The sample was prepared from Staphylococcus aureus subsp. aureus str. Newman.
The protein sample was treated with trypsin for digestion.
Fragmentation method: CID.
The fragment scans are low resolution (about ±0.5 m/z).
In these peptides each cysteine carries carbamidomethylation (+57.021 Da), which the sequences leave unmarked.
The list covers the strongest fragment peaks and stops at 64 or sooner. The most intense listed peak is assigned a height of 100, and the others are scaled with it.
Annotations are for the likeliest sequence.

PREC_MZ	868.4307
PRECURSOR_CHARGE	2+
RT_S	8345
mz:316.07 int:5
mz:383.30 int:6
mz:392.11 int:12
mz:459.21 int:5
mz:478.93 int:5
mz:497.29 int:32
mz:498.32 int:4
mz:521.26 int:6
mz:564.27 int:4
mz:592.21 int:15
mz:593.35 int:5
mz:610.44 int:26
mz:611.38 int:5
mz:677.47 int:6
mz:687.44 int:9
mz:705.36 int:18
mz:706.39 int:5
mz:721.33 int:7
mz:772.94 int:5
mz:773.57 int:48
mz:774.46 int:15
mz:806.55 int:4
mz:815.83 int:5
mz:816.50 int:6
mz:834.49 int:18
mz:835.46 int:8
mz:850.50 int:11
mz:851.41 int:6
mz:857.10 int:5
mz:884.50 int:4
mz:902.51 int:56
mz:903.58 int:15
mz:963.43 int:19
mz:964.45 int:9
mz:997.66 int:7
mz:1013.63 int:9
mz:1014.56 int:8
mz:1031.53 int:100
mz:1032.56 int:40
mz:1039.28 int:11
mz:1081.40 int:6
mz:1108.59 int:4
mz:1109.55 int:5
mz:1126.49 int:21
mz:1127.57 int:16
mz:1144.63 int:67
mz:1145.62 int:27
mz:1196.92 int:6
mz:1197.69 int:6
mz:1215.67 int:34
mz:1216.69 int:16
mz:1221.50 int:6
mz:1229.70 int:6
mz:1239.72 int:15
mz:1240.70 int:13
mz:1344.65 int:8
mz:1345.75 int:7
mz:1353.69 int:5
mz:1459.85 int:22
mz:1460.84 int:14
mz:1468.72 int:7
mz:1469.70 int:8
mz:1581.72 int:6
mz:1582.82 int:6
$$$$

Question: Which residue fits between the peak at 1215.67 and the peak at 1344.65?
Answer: The gap amounts to 128.98; the matching residue is glutamate (E) at residue mass 129.04.

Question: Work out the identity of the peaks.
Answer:
- 383.30: y3+
- 497.29: y4+
- 610.44: y5+
- 773.57: y6+
- 902.51: y7+
- 1031.53: y8+
- 1144.63: y9+
- 1215.67: y10+
- 1344.65: y11+
- 1459.85: y12+
- 392.11: b3+
- 521.26: b4+
- 592.21: b5+
- 705.36: b6+
- 834.49: b7+
- 963.43: b8+
- 1126.49: b9+
- 1239.72: b10+
- 1353.69: b11+
- 1468.72: b12+
- 1581.72: b13+
- 884.50: y7-H2O+
- 1013.63: y8-H2O+
- 1197.69: y10-H2O+
- 687.44: b6-H2O+
- 816.50: b7-H2O+
- 1108.59: b9-H2O+
- 1109.55: b9-NH3+
- 1221.50: b10-H2O+
- 564.27: a5+
- 677.47: a6+
- 498.32: y4+ iso1
- 611.38: y5+ iso1
- 706.39: b6+ iso1
- 774.46: y6+ iso1
- 835.46: b7+ iso1
- 903.58: y7+ iso1
- 964.45: b8+ iso1
- 1032.56: y8+ iso1
- 1145.62: y9+ iso1
- 1216.69: y10+ iso1
- 1240.70: b10+ iso1
- 1345.75: y11+ iso1
- 1460.84: y12+ iso1
- 1469.70: b12+ iso1
- 1582.82: b13+ iso1

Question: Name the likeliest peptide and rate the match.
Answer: YLDEALEEYINDLK[Label:13C(6)15N(2)] (0.99)

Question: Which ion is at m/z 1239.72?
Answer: The peak at m/z 1239.72 is assigned to b10+, which represents the first 10 residues (YLDEALEEYI), charge 1+.

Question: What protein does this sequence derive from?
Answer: Lipoteichoic acid synthase (ltaS, Q99VQ4), residues 447 to 460.

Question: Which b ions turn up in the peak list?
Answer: b3, b4, b5, b6, b7, b8, b9, b10, b11, b12 and b13.